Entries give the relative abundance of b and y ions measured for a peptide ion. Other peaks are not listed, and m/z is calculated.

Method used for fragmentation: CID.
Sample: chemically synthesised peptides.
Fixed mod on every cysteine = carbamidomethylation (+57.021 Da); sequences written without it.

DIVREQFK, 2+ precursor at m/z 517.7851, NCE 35
147.113, Intensität 12 <y(1)>
229.118, Intensität 88 <b(2)>
276.145, Intensität 42 <y(4)^2>
294.181, Intensität 120 <y(2)>
307.169, Intensität 2 <b(5)^2>
328.187, Intensität 15 <b(3)>
354.195, Intensität 7 <y(5)^2>
371.198, Intensität 11 <b(6)^2>
403.730, Intensität 241 <y(6)^2>
422.240, Intensität 72 <y(3)>
444.732, Intensität 11 <b(7)^2>
460.272, Intensität 999 <y(7)^2>
484.288, Intensität 65 <b(4)>
551.282, Intensität 40 <y(4)>
613.330, Intensität 188 <b(5)>
707.383, Intensität 119 <y(5)>
741.389, Intensität 395 <b(6)>
806.452, Intensität 210 <y(6)>
888.457, Intensität 426 <b(7)>
919.536, Intensität 1 <y(7)>

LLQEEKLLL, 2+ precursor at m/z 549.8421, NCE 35
227.175, Intensität 84 <b(2)>
245.186, Intensität 159 <y(2)>
308.207, Intensität 5 <y(5)^2>
355.234, Intensität 66 <b(3)>
358.270, Intensität 11 <y(3)>
427.753, Intensität 371 <b(7)^2>
436.758, Intensität 305 <y(7)^2>
484.277, Intensität 999 <b(4)>
484.295, Intensität 999 <b(8)^2>
486.365, Intensität 42 <y(4)>
613.319, Intensität 57 <b(5)>
615.408, Intensität 38 <y(5)>
741.414, Intensität 54 <b(6)>
744.450, Intensität 103 <y(6)>
854.498, Intensität 390 <b(7)>
872.509, Intensität 137 <y(7)>
967.582, Intensität 202 <b(8)>
985.593, Intensität 8 <y(8)>

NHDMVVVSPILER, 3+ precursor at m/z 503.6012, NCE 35
152.584, Intensität 1 <y(2)^2>
175.119, Intensität 12 <y(1)>
184.072, Intensität 2 <b(3)^2>
209.126, Intensität 1 <y(3)^2>
252.109, Intensität 11 <b(2)>
265.668, Intensität 6 <y(4)^2>
299.126, Intensität 13 <b(5)^2>
304.162, Intensität 41 <y(2)>
314.195, Intensität 520 <y(5)^2>
348.660, Intensität 195 <b(6)^2>
357.711, Intensität 445 <y(6)^2>
367.136, Intensität 6 <b(3)>
398.195, Intensität 632 <b(7)^2>
407.245, Intensität 184 <y(7)^2>
417.246, Intensität 94 <y(3)>
441.711, Intensität 999 <b(8)^2>
456.779, Intensität 93 <y(8)^2>
490.237, Intensität 24 <b(9)^2>
498.177, Intensität 2 <b(4)>
506.314, Intensität 1 <y(9)^2>
530.330, Intensität 72 <y(4)>
546.779, Intensität 56 <b(10)^2>
597.245, Intensität 201 <b(5)>
603.321, Intensität 65 <b(11)^2>
627.382, Intensität 853 <y(5)>
629.347, Intensität 39 <y(11)^2>
667.842, Intensität 28 <b(12)^2>
696.313, Intensität 460 <b(6)>
714.414, Intensität 487 <y(6)>
795.382, Intensität 291 <b(7)>
813.483, Intensität 163 <y(7)>
882.414, Intensität 137 <b(8)>
912.551, Intensität 12 <y(8)>
1092.551, Intensität 1 <b(10)>

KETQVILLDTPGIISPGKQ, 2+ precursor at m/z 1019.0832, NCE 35
332.193, Intensität 17 <y(3)>
359.193, Intensität 8 <b(3)>
429.246, Intensität 256 <y(4)>
487.251, Intensität 19 <b(4)>
499.287, Intensität 52 <y(10)^2>
516.278, Intensität 242 <y(5)>
571.327, Intensität 54 <b(10)^2>
586.320, Intensität 105 <b(5)>
613.343, Intensität 73 <y(12)^2>
629.362, Intensität 128 <y(6)>
648.364, Intensität 44 <b(12)^2>
669.885, Intensität 29 <y(13)^2>
699.404, Intensität 223 <b(6)>
704.906, Intensität 67 <b(13)^2>
726.427, Intensität 64 <y(14)^2>
742.446, Intensität 120 <y(7)>
761.448, Intensität 60 <b(14)^2>
799.467, Intensität 89 <y(8)>
812.488, Intensität 300 <b(7)>
853.490, Intensität 97 <b(16)^2>
882.001, Intensität 132 <b(17)^2>
890.514, Intensität 313 <y(17)^2>
896.520, Intensität 592 <y(9)>
925.572, Intensität 506 <b(8)>
946.049, Intensität 999 <b(18)^2>
997.568, Intensität 879 <y(10)>
1040.599, Intensität 567 <b(9)>
1112.595, Intensität 444 <y(11)>
1141.646, Intensität 312 <b(10)>
1225.679, Intensität 472 <y(12)>
1238.699, Intensität 25 <b(11)>
1295.721, Intensität 46 <b(12)>
1338.763, Intensität 443 <y(13)>
1408.805, Intensität 335 <b(13)>
1451.847, Intensität 384 <y(14)>
1521.889, Intensität 450 <b(14)>
1550.915, Intensität 96 <y(15)>
1608.921, Intensität 395 <b(15)>
1678.974, Intensität 41 <y(16)>
1705.974, Intensität 12 <b(16)>
1762.995, Intensität 70 <b(17)>
1780.021, Intensität 31 <y(17)>
1891.090, Intensität 16 <b(18)>
1909.064, Intensität 10 <y(18)>

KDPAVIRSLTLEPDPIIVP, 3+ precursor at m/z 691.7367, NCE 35
215.139, Intensität 23 <y(2)>
244.129, Intensität 4 <b(2)>
328.223, Intensität 3 <y(3)>
341.182, Intensität 1 <b(3)>
412.219, Intensität 1 <b(4)>
441.307, Intensität 3 <y(4)>
490.798, Intensität 4 <b(9)^2>
511.287, Intensität 4 <b(5)>
538.360, Intensität 7 <y(5)>
541.322, Intensität 4 <b(10)^2>
624.372, Intensität 3 <b(6)>
653.387, Intensität 757 <y(6)>
662.385, Intensität 15 <b(12)^2>
710.912, Intensität 1 <b(13)^2>
725.419, Intensität 1 <y(13)^2>
750.440, Intensität 3 <y(7)>
768.425, Intensität 15 <b(14)^2>
780.473, Intensität 1 <b(7)>
816.951, Intensität 3 <b(15)^2>
867.014, Intensität 2 <y(16)^2>
867.505, Intensität 2 <b(8)>
873.493, Intensität 155 <b(16)^2>
879.482, Intensität 3 <y(8)>
915.540, Intensität 13 <y(17)^2>
930.035, Intensität 796 <b(17)^2>
979.570, Intensität 999 <b(18)^2>
980.589, Intensität 133 <b(9)>
992.566, Intensität 1 <y(9)>
1081.636, Intensität 1 <b(10)>
1194.720, Intensität 4 <b(11)>
1293.730, Intensität 1 <y(12)>
1323.763, Intensität 1 <b(12)>
1535.843, Intensität 1 <b(14)>

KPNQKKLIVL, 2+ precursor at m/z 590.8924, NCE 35
226.155, Intensität 32 <b(2)>
231.170, Intensität 26 <y(2)>
293.220, Intensität 4 <y(5)^2>
340.198, Intensität 8 <b(3)>
344.254, Intensität 8 <y(3)>
357.268, Intensität 9 <y(6)^2>
362.727, Intensität 15 <b(6)^2>
419.269, Intensität 20 <b(7)^2>
421.297, Intensität 4 <y(7)^2>
457.338, Intensität 14 <y(4)>
468.257, Intensität 27 <b(4)>
475.811, Intensität 281 <b(8)^2>
478.319, Intensität 30 <y(8)^2>
525.345, Intensität 999 <b(9)^2>
526.845, Intensität 154 <y(9)^2>
585.433, Intensität 6 <y(5)>
596.352, Intensität 12 <b(5)>
713.528, Intensität 10 <y(6)>
724.446, Intensität 26 <b(6)>
837.531, Intensität 25 <b(7)>
841.587, Intensität 14 <y(7)>
950.615, Intensität 54 <b(8)>
955.630, Intensität 21 <y(8)>
1049.683, Intensität 12 <b(9)>
1052.683, Intensität 14 <y(9)>

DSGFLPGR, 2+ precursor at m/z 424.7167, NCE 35
175.119, Intensität 86 <y(1)>
203.066, Intensität 131 <b(2)>
221.642, Intensität 4 <y(4)^2>
232.140, Intensität 11 <y(2)>
260.088, Intensität 45 <b(3)>
295.176, Intensität 22 <y(5)^2>
323.687, Intensität 46 <y(6)^2>
329.193, Intensität 832 <y(3)>
367.203, Intensität 22 <y(7)^2>
407.156, Intensität 513 <b(4)>
442.277, Intensität 999 <y(4)>
520.240, Intensität 448 <b(5)>
589.346, Intensität 134 <y(5)>
617.293, Intensität 8 <b(6)>
646.367, Intensität 378 <y(6)>
674.314, Intensität 4 <b(7)>
733.399, Intensität 1 <y(7)>

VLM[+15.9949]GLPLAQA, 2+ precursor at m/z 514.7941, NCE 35
213.160, Intensität 8 <b(2)>
218.114, Intensität 30 <y(2)>
289.151, Intensität 55 <y(3)>
360.195, Intensität 16 <b(3)>
402.235, Intensität 25 <y(4)>
417.217, Intensität 27 <b(4)>
499.287, Intensität 999 <y(5)>
530.301, Intensität 775 <b(5)>
612.372, Intensität 9 <y(6)>
627.353, Intensität 26 <b(6)>
669.393, Intensität 26 <y(7)>
740.438, Intensität 99 <b(7)>
811.475, Intensität 65 <b(8)>
816.428, Intensität 10 <y(8)>
929.512, Intensität 7 <y(9)>
939.533, Intensität 36 <b(9)>

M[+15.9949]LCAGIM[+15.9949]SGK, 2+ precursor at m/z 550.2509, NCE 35
204.134, Intensität 28 <y(2)>
261.127, Intensität 216 <b(2)>
276.147, Intensität 2 <y(5)^2>
291.166, Intensität 147 <y(3)>
304.657, Intensität 2 <y(6)^2>
340.176, Intensität 2 <y(7)^2>
420.191, Intensität 87 <y(8)^2>
421.157, Intensität 358 <b(3)>
438.202, Intensität 254 <y(4)>
476.733, Intensität 20 <y(9)^2>
492.194, Intensität 123 <b(4)>
551.286, Intensität 1 <y(5)>
608.307, Intensität 473 <y(6)>
662.300, Intensität 105 <b(6)>
679.344, Intensität 586 <y(7)>
809.335, Intensität 87 <b(7)>
839.375, Intensität 999 <y(8)>
896.367, Intensität 28 <b(8)>
952.459, Intensität 47 <y(9)>
953.389, Intensität 46 <b(9)>

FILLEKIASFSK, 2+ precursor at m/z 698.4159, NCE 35
234.145, Intensität 70 <y(2)>
261.160, Intensität 251 <b(2)>
374.244, Intensität 205 <b(3)>
381.213, Intensität 44 <y(3)>
429.278, Intensität 1 <b(7)^2>
455.256, Intensität 19 <y(8)^2>
464.797, Intensität 1 <b(8)^2>
468.245, Intensität 216 <y(4)>
487.328, Intensität 46 <b(4)>
508.313, Intensität 1 <b(9)^2>
511.798, Intensität 101 <y(9)^2>
539.282, Intensität 223 <y(5)>
568.340, Intensität 999 <y(10)^2>
581.847, Intensität 2 <b(10)^2>
616.370, Intensität 84 <b(5)>
624.882, Intensität 127 <y(11)^2>
625.363, Intensität 127 <b(11)^2>
652.366, Intensität 304 <y(6)>
744.465, Intensität 31 <b(6)>
780.461, Intensität 339 <y(7)>
857.549, Intensität 115 <b(7)>
909.504, Intensität 563 <y(8)>
928.587, Intensität 145 <b(8)>
1015.619, Intensität 40 <b(9)>
1022.588, Intensität 435 <y(9)>
1135.672, Intensität 415 <y(10)>
1162.687, Intensität 42 <b(10)>
1248.756, Intensität 4 <y(11)>
1249.719, Intensität 34 <b(11)>

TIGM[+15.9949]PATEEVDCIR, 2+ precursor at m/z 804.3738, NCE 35
272.160, Intensität 26 <b(3)>
288.203, Intensität 12 <y(2)>
419.196, Intensität 164 <b(4)>
448.234, Intensität 50 <y(3)>
460.711, Intensität 1 <y(7)^2>
511.235, Intensität 1 <y(8)^2>
546.753, Intensität 3 <y(9)^2>
563.261, Intensität 91 <y(4)>
587.286, Intensität 29 <b(6)>
595.280, Intensität 316 <y(10)^2>
662.329, Intensität 56 <y(5)>
668.797, Intensität 60 <y(11)^2>
688.333, Intensität 52 <b(7)>
697.308, Intensität 255 <y(12)^2>
753.850, Intensität 12 <y(13)^2>
791.372, Intensität 94 <y(6)>
817.376, Intensität 10 <b(8)>
920.414, Intensität 105 <y(7)>
946.419, Intensität 17 <b(9)>
1021.462, Intensität 142 <y(8)>
1045.487, Intensität 22 <b(10)>
1092.499, Intensität 23 <y(9)>
1160.514, Intensität 38 <b(11)>
1189.552, Intensität 999 <y(10)>
1320.545, Intensität 4 <b(12)>
1336.587, Intensität 9 <y(11)>
1393.609, Intensität 92 <y(12)>
1433.629, Intensität 21 <b(13)>